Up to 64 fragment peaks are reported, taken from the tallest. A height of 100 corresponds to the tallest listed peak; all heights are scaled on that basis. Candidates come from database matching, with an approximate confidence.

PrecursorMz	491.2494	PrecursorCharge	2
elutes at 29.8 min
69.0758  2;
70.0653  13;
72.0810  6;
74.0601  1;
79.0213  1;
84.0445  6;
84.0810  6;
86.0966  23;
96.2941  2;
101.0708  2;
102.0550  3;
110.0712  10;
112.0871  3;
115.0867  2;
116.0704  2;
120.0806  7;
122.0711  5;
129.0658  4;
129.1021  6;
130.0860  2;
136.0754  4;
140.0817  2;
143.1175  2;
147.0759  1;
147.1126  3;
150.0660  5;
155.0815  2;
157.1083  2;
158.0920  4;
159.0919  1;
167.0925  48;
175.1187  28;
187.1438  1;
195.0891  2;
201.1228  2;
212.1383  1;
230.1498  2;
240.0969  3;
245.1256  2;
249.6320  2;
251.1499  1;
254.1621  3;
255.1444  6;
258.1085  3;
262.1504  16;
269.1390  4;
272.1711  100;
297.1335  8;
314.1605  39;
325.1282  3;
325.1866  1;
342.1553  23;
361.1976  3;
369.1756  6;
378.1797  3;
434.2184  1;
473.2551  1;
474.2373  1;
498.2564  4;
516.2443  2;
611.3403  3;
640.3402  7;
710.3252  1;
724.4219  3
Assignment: [+57.0215]-HFPGVDPR
Probability correct: 70%
Could also be: H[+57.0215]FPGVDPR (prob. 15%)
Localization is not certain.
Source protein: Anhydro-N-acetylmuramic acid kinase (anmK, Q8X644)
Residues: 257-264
Taxon: Escherichia coli
Fragment annotation, assuming the first:
* 175.1187 = y1+
* 272.1711 = y2+
* 640.3402 = y6+
* 195.0891 = b1+
* 342.1553 = b2+
* 710.3252 = b6+
* 157.1083 = y1-H2O+
* 158.0920 = y1-NH3+
* 254.1621 = y2-H2O+
* 255.1444 = y2-NH3+
* 167.0925 = a1+
* 314.1605 = a2+
* 155.0815 = internal PG
* 245.1256 = internal FP
* 369.1756 = internal PGVD
* 70.0653 = imm(P)
* 72.0810 = imm(V)
* 110.0712 = imm(H)
* 112.0871 = imm(R-NH3)
* 120.0806 = imm(F)

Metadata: The specimen is from Escherichia coli. The digestion used trypsin. Mass spectrometer Q Exactive, fragmentation HCD.